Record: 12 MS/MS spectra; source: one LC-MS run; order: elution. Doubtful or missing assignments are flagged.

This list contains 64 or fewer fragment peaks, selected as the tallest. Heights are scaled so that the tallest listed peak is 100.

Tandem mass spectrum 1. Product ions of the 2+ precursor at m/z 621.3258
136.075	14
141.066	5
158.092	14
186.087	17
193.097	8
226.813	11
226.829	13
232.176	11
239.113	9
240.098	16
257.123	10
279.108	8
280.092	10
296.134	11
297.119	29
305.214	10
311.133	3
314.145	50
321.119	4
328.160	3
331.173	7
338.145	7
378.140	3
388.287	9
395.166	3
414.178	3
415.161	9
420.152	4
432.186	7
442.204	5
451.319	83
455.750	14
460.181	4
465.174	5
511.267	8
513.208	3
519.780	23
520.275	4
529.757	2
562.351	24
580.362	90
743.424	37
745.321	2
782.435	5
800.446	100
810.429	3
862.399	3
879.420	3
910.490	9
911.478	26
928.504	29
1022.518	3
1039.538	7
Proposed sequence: NAQQGYEK[TMTpro]
Estimated confidence: 0.99
Alternatives: -
Explained intensity: 77%
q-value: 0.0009
Peak identities: 136.075: imm Y, 158.092: a2, 186.087: b2, 257.123: internal-QQ, 296.134: b3-H2O, 297.119: b3-NH3, 305.214: intact tag, 314.145: b3, 328.160: internal-AQQ, 442.204: b4, 451.319: y1, 455.750: y5-H2O++, 519.780: y6-H2O++, 520.275: y6-NH3++, 562.351: y2-H2O, 580.362: y2, 743.424: y3, 782.435: y4-H2O, 800.446: y4, 910.490: y5-H2O, 911.478: y5-NH3, 928.504: y5, 1039.538: y6-NH3

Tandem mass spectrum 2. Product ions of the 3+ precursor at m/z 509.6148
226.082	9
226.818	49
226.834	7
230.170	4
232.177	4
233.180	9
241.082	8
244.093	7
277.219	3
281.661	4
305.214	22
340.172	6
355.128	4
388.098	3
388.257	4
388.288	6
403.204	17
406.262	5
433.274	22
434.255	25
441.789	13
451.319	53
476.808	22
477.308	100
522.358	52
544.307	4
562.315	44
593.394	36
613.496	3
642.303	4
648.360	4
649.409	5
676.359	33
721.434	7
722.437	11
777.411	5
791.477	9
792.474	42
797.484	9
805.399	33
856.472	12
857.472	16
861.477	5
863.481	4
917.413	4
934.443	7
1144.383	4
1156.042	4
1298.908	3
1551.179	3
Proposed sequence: [TMTpro]-QQ[Deamidated]NEEAAK[TMTpro]
Estimated confidence: 0.75
Alternatives: [TMTpro]-Q[Deamidated]QNEEAAK[TMTpro] [0.20]
Peak identities for the first candidate: 305.214: intact tag, 433.274: b1, 451.319: y1, 522.358: y2, 544.307: b2-H2O, 562.315: b2, 593.394: y3, 648.360: a3, 676.359: b3, 722.437: y4, 777.411: a4, 805.399: b4, 917.413: b5-NH3, 934.443: b5

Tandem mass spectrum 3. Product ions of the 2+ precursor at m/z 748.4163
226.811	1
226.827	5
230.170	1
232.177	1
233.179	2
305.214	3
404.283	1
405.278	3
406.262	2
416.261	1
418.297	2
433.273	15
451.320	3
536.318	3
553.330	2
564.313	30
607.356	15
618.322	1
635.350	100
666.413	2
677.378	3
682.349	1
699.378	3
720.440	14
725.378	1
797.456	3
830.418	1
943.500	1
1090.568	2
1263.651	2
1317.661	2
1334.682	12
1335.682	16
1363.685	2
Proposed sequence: [TMTpro]-TFIMPGQ[Deamidated]QLR
Estimated confidence: 0.80
Alternatives: -
Peak identities: 305.214: intact tag, 406.262: b1, 416.261: y3, 553.330: b2, 666.413: b3, 682.349: y6-NH3, 699.378: y6, 797.456: b4, 830.418: y7, 943.500: y8, 1090.568: y9

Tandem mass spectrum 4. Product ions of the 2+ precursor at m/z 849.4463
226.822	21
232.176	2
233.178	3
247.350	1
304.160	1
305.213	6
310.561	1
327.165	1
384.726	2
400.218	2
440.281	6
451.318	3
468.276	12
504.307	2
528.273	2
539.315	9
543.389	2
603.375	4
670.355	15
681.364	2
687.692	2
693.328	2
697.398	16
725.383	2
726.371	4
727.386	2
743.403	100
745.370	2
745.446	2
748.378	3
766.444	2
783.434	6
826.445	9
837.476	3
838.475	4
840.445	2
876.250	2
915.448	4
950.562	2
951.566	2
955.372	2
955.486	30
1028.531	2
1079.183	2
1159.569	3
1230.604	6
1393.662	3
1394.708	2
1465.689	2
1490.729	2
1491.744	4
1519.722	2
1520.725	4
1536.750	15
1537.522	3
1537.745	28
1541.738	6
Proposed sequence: [TMTpro]-YAMIGDPTGALT[Formyl]R
Estimated confidence: 0.85
Alternatives: -
Explained intensity: 56%
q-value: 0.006
Peak identities: 304.160: y2, 305.213: intact tag, 327.165: internal-PTGA, 400.218: y3-NH3, 440.281: a1, 468.276: b1, 528.273: y5-NH3, 539.315: b2, 670.355: b3, 725.383: y7-H2O, 726.371: y7-NH3, 743.403: y7, 783.434: b4, 840.445: b5, 915.448: y9, 955.486: b6, 1028.531: y10, 1159.569: y11, 1230.604: y12, 1394.708: b11

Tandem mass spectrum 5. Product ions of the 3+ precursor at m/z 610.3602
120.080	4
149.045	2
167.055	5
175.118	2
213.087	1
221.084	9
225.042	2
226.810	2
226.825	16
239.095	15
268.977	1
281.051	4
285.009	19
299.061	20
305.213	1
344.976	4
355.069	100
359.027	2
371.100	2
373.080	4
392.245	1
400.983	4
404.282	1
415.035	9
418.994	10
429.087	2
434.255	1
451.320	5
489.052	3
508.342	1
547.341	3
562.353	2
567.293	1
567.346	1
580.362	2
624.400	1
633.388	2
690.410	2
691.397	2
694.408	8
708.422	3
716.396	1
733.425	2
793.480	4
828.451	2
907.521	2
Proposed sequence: [TMTpro]-Q[Deamidated]LFVNTLQEK[TMTpro]
Estimated confidence: 0.90
Alternatives: -
Explained intensity: 14%
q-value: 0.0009
Peak identities: 120.080: imm F, 305.213: intact tag, 434.255: b1, 451.320: y1, 547.341: b2, 562.353: y2-H2O, 580.362: y2, 690.410: y3-H2O, 691.397: y3-NH3, 694.408: b3, 708.422: y3, 793.480: b4, 907.521: b5

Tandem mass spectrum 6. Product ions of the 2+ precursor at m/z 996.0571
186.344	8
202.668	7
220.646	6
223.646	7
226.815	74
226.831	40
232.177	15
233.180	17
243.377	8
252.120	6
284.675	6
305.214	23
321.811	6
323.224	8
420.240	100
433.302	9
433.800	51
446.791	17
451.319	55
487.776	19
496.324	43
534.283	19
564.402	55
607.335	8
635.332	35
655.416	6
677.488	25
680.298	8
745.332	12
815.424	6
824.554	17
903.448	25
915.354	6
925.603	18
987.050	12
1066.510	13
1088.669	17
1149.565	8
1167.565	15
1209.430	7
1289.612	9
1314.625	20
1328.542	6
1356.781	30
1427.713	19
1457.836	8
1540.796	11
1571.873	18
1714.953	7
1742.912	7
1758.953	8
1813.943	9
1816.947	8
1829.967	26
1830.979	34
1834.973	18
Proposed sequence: [TMTpro]-N[Deamidated]NTPGNYTFILK[TMTpro]
Estimated confidence: 0.99
Alternatives: -
Explained intensity: 51%
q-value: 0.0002
Peak identities: 305.214: intact tag, 420.240: b1, 451.319: y1, 534.283: b2, 564.402: y2, 607.335: a3, 635.332: b3, 677.488: y3, 680.298: internal-PGNYTF, 824.554: y4, 903.448: b6, 925.603: y5, 987.050: precursor-H2O++, 1066.510: b7, 1088.669: y6, 1167.565: b8, 1314.625: b9, 1356.781: y9, 1427.713: b10, 1457.836: y10, 1540.796: b11, 1571.873: y11

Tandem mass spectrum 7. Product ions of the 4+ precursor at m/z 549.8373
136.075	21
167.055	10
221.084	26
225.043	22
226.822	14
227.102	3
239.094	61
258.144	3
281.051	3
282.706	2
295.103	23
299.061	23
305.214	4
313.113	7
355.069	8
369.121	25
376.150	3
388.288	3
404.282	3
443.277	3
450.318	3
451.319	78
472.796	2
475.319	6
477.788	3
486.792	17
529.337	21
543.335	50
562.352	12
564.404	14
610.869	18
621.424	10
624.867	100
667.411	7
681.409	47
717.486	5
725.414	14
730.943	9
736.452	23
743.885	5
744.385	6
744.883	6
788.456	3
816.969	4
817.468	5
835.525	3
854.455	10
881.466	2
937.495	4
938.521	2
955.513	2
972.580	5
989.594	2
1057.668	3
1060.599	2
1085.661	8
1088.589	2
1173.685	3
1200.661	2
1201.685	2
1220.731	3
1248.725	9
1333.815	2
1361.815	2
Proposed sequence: [TMTpro]-ERVPVSIYLVN[Deamidated]GIK[TMTpro]
Estimated confidence: 0.99
Alternatives: -
Explained intensity: 53%
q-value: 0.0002
Peak identities: 136.075: imm Y, 282.706: y2++, 305.214: intact tag, 443.277: b5++, 451.319: y1, 477.788: b6-H2O++, 486.792: b6++, 543.335: b7++, 564.404: y2, 621.424: y3, 624.867: b8++, 681.409: b9++, 730.943: b10++, 736.452: y4, 788.456: b11++, 816.969: b12++, 817.468: b12++ M+1, 835.525: y5, 972.580: b6, 1057.668: a7, 1085.661: b7, 1220.731: a8, 1248.725: b8, 1333.815: a9, 1361.815: b9

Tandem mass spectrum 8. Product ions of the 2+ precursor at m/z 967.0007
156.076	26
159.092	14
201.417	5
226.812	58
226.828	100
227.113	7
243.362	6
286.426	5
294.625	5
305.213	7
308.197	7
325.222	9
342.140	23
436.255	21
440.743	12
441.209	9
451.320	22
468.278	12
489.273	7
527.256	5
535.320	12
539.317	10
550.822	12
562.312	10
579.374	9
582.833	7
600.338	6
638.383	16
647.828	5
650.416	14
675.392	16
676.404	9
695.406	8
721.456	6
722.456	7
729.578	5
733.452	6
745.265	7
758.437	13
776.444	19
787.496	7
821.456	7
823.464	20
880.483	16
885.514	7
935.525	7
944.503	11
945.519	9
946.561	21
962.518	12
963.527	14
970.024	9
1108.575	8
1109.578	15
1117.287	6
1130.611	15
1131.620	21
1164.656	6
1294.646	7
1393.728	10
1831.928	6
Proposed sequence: [TMTpro]-YAVGQGPMWVVVN[Deamidated]AH
Estimated confidence: 0.99
Alternatives: -
Explained intensity: 25%
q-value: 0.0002
Peak identities: 156.076: y1, 159.092: imm W, 227.113: y2, 305.213: intact tag, 342.140: y3, 441.209: y4, 468.278: b1, 539.317: b2, 638.383: b3, 695.406: b4, 823.464: b5, 880.483: b6, 1108.575: b8, 1294.646: b9, 1393.728: b10

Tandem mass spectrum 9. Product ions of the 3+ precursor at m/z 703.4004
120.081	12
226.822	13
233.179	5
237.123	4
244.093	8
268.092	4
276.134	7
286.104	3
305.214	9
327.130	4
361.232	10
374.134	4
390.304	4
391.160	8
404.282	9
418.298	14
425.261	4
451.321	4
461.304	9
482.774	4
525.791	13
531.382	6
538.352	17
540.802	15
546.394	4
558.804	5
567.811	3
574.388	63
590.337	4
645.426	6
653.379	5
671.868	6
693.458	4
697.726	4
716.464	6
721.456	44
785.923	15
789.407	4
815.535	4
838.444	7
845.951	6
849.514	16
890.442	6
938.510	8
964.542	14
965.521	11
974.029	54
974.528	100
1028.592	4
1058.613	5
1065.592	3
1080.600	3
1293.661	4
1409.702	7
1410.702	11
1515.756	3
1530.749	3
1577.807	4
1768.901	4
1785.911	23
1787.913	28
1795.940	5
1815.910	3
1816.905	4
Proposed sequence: [TMTpro]-LINAVQDVYLDSK[TMTpro], carrying a sodium ion in place of a proton (+21.982 Da) at an undetermined site
Estimated confidence: 0.40
Alternatives: -
Peak identities: 305.214: intact tag, 390.304: a1, 418.298: b1, 451.321: y1, 531.382: b2, 538.352: y2, 645.426: b3, 653.379: y3, 697.726: precursor-NH3+++, 716.464: b4, 789.407: y11++, 815.535: b5, 845.951: y12++, 1028.592: y6, 1080.600: b7, 1293.661: y8, 1577.807: y11

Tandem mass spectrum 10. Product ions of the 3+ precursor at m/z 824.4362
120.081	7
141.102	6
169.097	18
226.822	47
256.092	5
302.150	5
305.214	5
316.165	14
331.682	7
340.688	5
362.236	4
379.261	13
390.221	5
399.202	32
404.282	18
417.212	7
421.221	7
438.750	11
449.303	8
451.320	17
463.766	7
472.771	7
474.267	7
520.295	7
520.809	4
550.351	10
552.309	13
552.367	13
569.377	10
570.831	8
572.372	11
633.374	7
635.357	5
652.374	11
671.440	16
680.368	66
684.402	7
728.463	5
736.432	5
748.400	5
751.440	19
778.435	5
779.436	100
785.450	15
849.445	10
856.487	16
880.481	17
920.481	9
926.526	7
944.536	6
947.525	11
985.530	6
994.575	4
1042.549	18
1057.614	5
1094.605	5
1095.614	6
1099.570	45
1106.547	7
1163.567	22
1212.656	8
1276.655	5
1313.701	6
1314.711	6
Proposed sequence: [TMTpro]-GW[Trp->Kynurenin]QVPAFTLGGEATDIVVM[Oxidation]R
Estimated confidence: 0.90
Alternatives: -
Explained intensity: 58%
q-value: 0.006
Peak identities: 120.081: imm F, 305.214: intact tag, 316.165: internal-PAF, 362.236: b1, 417.212: internal-PAFT, 421.221: y3, 520.295: y4, 552.309: b2, 569.377: y5-CH4SO, 633.374: y5, 652.374: a3, 680.368: b3, 684.402: y6-CH4SO, 748.400: y6, 751.440: a4, 779.436: b4, 785.450: y7-CH4SO, 849.445: y7, 856.487: y8-CH4SO, 920.481: y8, 947.525: b6, 985.530: y9-CH4SO, 1042.549: y10-CH4SO, 1099.570: y11-CH4SO, 1106.547: y10, 1163.567: y11, 1212.656: y12-CH4SO, 1276.655: y12, 1313.701: y13-CH4SO, 1314.711: y13-CH4SO M+1

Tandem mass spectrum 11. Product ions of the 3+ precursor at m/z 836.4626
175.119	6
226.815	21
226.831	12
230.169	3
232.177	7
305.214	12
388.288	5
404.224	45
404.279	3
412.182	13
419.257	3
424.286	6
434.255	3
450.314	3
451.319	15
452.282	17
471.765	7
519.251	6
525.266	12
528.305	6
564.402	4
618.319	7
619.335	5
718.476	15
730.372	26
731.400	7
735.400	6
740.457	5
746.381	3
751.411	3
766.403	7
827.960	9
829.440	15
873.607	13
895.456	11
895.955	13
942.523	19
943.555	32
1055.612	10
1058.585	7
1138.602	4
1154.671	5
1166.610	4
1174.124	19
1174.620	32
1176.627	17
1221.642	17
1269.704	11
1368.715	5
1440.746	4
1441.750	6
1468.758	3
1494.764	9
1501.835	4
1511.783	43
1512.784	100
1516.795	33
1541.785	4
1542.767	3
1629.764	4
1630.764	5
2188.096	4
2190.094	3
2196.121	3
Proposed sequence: [TMTpro]-NAEFLQAYGVAIADGPLK[TMTpro] with a sodium ion in place of a proton (+21.982 Da) (unlocalised)
Estimated confidence: 0.40
Alternatives: -
Peak identities: 305.214: intact tag, 419.257: b1, 451.319: y1, 564.402: y2, 619.335: b3, 718.476: y4, 766.403: b4, 1468.758: b11

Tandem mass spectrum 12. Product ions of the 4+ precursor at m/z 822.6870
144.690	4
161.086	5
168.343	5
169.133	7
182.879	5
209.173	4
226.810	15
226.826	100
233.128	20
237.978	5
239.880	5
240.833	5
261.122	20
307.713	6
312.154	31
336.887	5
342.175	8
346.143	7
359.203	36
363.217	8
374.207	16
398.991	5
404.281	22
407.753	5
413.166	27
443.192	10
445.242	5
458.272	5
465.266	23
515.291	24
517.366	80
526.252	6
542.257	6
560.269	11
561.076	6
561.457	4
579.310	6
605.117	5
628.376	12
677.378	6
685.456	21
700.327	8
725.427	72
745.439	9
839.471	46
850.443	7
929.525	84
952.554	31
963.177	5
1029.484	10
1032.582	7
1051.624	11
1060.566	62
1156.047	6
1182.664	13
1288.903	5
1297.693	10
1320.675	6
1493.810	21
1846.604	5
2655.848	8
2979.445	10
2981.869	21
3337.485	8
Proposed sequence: [TMTpro]-VLPAEDMPYLADGTP[Oxidation]VDMVLNPLGVPSR as its M+1 isotope
Estimated confidence: 0.70
Alternatives: [TMTpro]-VLPAEDMP[Oxidation]YLADGTPVDMVLNPLGVPSR as its M+1 isotope [0.15]
Peak identities for the first candidate: 233.128: internal-PY-CO, 261.122: internal-PY, 342.175: y3-NH3, 346.143: internal-VDM, 359.203: y3, 363.217: y7++, 374.207: internal-PYL, 404.281: b1, 413.166: internal-PAED, 445.242: internal-PYLA, 458.272: y4, 515.291: y5, 517.366: b2, 560.269: internal-PYLAD, 628.376: y6, 685.456: b4, 725.427: y7, 839.471: y8, 929.525: b6, 952.554: y9, 1051.624: y10, 1060.566: b7, 1182.664: y11, 1297.693: y12, 1320.675: b9

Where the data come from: Proteins were proteolysed with trypsin. Instrument = Orbitrap Fusion Lumos.